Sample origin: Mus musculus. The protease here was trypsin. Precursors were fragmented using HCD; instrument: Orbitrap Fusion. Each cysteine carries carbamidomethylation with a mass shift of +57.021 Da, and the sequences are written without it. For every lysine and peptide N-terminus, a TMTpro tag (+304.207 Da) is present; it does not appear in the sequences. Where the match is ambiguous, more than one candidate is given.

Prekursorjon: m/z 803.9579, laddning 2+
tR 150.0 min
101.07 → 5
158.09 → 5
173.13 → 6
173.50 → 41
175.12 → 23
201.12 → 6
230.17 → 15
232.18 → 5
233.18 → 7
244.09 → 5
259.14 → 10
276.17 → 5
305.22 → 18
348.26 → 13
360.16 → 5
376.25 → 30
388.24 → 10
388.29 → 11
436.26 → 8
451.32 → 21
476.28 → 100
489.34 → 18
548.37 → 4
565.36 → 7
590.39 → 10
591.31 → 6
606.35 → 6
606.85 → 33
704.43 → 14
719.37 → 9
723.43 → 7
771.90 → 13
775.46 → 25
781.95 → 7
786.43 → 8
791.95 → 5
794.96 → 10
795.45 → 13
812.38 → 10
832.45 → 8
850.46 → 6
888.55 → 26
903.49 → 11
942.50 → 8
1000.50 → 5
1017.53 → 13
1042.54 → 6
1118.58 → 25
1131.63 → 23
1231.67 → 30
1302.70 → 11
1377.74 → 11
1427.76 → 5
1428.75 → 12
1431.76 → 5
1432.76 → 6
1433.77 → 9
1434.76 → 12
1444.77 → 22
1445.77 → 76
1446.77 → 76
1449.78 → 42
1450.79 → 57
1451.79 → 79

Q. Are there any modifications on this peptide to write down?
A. No.

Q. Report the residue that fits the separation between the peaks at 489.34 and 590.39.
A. The residue matching the gap of 101.05 is threonine (T), residue mass 101.05.

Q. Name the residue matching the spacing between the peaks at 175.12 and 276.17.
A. The spacing of 101.05 matches threonine (T), whose residue mass is 101.05.

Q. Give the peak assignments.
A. y1+ 175.12, y2+ 276.17, y4+ 476.28, y5+ 591.31, y6+ 719.37, y7+ 832.45, y8+ 903.49, y9+ 1017.53, y10+ 1118.58, y11+ 1231.67, b1+ 376.25, b2+ 489.34, b3+ 590.39, b4+ 704.43, b5+ 775.46, b6+ 888.55, b8+ 1131.63, y1-NH3+ 158.09, y2-NH3+ 259.14, y9-NH3+ 1000.50, a1+ 348.26, prec-H2O++ 794.96, prec-NH3++ 795.45, imm. Q 101.07, intact tag 305.22

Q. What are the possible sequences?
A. ALTNAIQDSLTR
Certainty: firm
Other possibilities: -

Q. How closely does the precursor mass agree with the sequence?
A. The theoretical value, m/z 803.9578, yields a relative error of +0.1 ppm.

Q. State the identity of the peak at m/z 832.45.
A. The signal at m/z 832.45 is annotated y7+: the last 7 residues (IQDSLTR), charge 1+.

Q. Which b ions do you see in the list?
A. b1, b2, b3, b4, b5, b6 and b8.